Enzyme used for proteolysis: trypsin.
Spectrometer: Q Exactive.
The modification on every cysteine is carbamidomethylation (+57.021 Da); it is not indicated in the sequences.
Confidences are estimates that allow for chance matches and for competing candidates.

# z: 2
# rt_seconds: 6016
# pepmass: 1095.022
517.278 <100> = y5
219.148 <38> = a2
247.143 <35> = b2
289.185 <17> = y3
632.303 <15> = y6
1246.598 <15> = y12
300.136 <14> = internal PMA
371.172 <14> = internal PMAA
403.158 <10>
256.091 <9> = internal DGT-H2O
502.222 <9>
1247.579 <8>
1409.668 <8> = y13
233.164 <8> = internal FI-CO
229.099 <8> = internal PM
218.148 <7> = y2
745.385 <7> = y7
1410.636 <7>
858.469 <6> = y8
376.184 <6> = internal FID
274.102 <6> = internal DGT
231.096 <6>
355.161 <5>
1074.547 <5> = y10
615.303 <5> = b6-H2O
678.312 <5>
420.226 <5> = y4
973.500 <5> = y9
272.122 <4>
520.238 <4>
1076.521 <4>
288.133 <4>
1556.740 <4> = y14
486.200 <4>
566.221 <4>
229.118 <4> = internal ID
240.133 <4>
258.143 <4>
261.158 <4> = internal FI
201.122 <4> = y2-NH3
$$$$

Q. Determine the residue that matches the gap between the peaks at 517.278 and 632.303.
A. Gap of 115.025 observed, consistent with residue mass 115.027 for aspartate (D).

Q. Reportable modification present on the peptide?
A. The answer is no.

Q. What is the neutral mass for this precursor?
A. Result 2188.029 Da; calc: (m/z − 1.00728) × 2.

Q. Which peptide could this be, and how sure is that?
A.
- VFIDGTFYGDTDILDPMAAK (0.99)

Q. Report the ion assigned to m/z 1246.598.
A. m/z 1246.598 = y12; the last 12 residues (GDTDILDPMAAK), charge 1+.

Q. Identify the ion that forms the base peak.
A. The peak at m/z 517.278 is the ion y5, which here means the last 5 residues (PMAAK), charge 1+.